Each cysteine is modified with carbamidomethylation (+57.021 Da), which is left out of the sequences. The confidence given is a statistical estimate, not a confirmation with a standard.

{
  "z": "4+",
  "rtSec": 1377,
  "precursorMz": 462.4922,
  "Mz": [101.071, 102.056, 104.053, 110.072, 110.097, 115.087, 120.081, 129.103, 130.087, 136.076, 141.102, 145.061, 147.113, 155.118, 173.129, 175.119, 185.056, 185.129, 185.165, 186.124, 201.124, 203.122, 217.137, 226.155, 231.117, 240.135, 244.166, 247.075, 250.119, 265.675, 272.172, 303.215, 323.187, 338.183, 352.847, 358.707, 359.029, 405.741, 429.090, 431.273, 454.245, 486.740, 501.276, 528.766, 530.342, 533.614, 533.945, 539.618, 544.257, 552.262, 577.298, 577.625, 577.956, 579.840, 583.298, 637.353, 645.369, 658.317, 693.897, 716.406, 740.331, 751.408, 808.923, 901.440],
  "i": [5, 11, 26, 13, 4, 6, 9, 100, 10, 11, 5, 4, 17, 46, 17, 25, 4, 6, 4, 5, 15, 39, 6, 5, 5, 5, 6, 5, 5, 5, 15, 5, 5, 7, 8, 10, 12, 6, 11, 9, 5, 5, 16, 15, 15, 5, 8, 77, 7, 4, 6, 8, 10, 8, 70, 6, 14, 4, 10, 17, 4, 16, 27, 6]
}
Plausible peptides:
  VMDDLDRASKADVQKR (99%)
Mods: none
Formula: C75H131N25O27S
Matched intensity: 48%
Bond coverage: 12 of 15
Protein match: Alanine--tRNA ligase, cytoplasmic (AARS1, P49588)
Protein positions: 825-840
Protein's organism: Homo sapiens
Assignments: [(175.119, "y1"), (303.215, "y2"), (431.273, "y3"), (530.342, "y4"), (265.675, "y4 2+"), (645.369, "y5"), (323.187, "y5 2+"), (716.406, "y6"), (358.707, "y6 2+"), (579.840, "y10 2+"), (637.353, "y11 2+"), (693.897, "y12 2+"), (751.408, "y13 2+"), (501.276, "y13 3+"), (808.923, "y14 2+"), (539.618, "y14 3+"), (583.298, "y15 3+"), (231.117, "b2"), (203.122, "a2"), (247.075, "internal-MD"), (101.071, "immonium Q"), (104.053, "immonium M")]

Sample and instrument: Sample species: Homo sapiens. Recorded for this sample: strain: K562; material: cytoplasmic fraction; extract: total protein; method: nanoLC-MS/MS Q Exactive Plus, data-dependent. The sample was digested using trypsin. Note that fragmentation was by HCD.